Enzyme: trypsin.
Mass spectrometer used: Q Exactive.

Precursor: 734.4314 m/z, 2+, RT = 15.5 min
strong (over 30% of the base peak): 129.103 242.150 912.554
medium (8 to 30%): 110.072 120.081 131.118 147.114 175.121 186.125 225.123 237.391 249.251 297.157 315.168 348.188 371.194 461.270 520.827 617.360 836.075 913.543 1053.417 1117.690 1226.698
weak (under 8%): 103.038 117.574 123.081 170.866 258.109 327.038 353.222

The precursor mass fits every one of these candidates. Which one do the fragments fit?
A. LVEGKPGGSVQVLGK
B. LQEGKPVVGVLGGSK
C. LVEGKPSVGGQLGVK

(B)

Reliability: secure, 99%
Fragment matches: 147.114 y1 +K, 348.188 y4 +GGS, 461.270 y5 +L, 617.360 y7 +GV, 912.554 y10 +PVV, 520.827 y11^2+ +K, 1226.698 y13 +EG, 242.150 b2 +LQ, 371.194 b3 +E, 129.103 y1-18, 225.123 b2-17, 297.157 internal EGK-18, 315.168 internal EGK, 353.222 internal PVVG